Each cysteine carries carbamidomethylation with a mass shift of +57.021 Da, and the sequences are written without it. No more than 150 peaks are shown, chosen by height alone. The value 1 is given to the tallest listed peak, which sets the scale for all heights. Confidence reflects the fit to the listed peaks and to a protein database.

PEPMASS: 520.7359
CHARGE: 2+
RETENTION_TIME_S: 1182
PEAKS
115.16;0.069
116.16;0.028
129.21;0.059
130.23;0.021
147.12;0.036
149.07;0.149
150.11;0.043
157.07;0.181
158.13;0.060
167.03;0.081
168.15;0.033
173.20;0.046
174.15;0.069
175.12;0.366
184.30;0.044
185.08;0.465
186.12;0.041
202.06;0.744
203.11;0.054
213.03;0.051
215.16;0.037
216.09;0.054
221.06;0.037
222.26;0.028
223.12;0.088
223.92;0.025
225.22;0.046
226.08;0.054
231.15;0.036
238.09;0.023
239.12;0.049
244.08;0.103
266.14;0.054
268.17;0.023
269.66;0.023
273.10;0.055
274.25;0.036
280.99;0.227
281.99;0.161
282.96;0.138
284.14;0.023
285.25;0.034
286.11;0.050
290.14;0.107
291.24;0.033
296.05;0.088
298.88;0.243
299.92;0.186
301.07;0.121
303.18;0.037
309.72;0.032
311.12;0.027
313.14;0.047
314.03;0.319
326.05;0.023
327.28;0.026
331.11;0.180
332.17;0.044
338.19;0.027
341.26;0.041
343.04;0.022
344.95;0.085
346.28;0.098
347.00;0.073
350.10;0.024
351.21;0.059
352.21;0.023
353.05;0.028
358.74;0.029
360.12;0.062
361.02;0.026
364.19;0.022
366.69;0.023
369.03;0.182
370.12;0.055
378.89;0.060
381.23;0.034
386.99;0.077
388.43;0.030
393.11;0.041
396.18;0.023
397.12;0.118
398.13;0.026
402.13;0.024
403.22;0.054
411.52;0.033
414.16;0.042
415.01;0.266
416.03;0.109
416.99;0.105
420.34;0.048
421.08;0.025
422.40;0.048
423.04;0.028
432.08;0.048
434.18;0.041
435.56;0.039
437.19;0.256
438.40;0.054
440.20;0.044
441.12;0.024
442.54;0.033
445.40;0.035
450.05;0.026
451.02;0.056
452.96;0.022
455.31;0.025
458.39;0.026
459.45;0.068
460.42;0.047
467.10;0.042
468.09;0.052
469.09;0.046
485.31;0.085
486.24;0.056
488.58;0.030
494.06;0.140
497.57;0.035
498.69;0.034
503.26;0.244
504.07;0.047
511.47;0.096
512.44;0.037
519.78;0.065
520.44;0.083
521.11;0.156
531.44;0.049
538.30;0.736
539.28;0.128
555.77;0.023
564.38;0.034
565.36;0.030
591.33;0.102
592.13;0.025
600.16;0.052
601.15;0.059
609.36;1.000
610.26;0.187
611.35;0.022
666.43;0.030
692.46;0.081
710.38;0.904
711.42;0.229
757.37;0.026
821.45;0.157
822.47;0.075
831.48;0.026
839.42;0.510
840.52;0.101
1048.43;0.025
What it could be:
1. SNETATFDR, confident
Molecular formula: C42H65N13O18
Monoisotopic mass: 1039.4571 Da
Error: +0.2 ppm
Explained intensity: 51%
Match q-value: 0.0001
Order not shown by the fragments: S1-N2
Assignments: 157.07: y1-H2O+, 174.15: a2+, 175.12: y1+, 185.08: b2-NH3+, 202.06: b2+, 273.10: y2-NH3+, 290.14: y2+, 303.18: a3+, 313.14: b3-H2O+, 314.03: b3-NH3+, 331.11: b3+, 414.16: b4-H2O+, 437.19: y3+, 485.31: b5-H2O+, 503.26: b5+, 504.07: b5+ isotope, 538.30: y4+, 539.28: y4+ isotope, 591.33: y5-H2O+, 592.13: y5-H2O+ isotope, 609.36: y5+, 610.26: y5+ isotope, 710.38: y6+, 711.42: y6+ isotope, 821.45: y7-H2O+, 839.42: y7+, 840.52: y7+ isotope

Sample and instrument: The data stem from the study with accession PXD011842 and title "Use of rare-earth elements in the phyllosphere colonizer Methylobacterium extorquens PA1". The specimen is from Methylorubrum extorquens PA1. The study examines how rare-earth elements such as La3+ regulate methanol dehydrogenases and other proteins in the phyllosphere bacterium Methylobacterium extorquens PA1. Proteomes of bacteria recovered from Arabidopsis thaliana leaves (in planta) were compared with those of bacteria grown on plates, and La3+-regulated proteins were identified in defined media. Conditions of this sample: strain: PA1; material: bacterial cells; setting: in planta (Arabidopsis thaliana phyllosphere). Digestion protease: trypsin. Fragmentation by HCD; spectra measured on Orbitrap Fusion. Fragments were measured at unit resolution, so match them within 0.5 m/z.